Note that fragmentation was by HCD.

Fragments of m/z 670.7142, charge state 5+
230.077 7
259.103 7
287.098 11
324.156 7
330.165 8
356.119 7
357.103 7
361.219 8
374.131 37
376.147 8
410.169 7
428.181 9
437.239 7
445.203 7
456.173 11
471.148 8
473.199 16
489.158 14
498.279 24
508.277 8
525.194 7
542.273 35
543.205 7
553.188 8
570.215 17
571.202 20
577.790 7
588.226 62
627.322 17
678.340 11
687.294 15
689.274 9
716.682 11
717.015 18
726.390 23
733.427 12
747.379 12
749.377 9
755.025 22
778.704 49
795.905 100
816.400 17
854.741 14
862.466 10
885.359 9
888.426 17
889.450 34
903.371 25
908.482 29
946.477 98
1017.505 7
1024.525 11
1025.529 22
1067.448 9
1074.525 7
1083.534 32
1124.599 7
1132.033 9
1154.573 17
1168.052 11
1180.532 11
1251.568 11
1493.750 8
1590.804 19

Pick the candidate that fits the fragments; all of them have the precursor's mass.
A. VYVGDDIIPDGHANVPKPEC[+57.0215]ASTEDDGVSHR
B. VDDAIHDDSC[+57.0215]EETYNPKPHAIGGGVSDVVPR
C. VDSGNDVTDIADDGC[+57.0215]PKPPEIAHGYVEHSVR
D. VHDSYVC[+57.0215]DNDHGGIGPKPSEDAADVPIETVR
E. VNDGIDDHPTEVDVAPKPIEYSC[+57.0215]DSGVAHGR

C, which is VDSGNDVTDIADDGC[+57.0215]PKPPEIAHGYVEHSVR. A count of matched b and y ions gives 4 for A, 0 for B, 28 for C, 0 for D and 0 for E.

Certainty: 99%
Fragment ions:
mz,ion
230.077,ND internal
259.103,SGN internal
287.098,GND internal
324.156,PPE internal
330.165,TDI internal
361.219,y3
374.131,DSGN internal
437.239,PPEI internal
445.203,a5
456.173,b5-NH3
473.199,b5
498.279,y4
508.277,PPEIA internal
542.273,y9 2+
570.215,b6-H2O
571.202,b6-NH3
577.790,y10 2+
588.226,b6
627.322,y5
678.340,y18 3+
687.294,b7
716.682,y19 3+
717.015,y19 3+ iso1
726.390,y6
747.379,y13 2+
755.025,y20 3+
778.704,y21 3+
795.905,y14 2+
816.400,y22 3+
854.741,y23 3+
885.359,b9-H2O
888.426,y24 3+
889.450,y7
903.371,b9
908.482,y16 2+
946.477,y8
1074.525,y19 2+
1083.534,y9
1132.033,y20 2+
1154.573,y10
1493.750,y13
1590.804,y14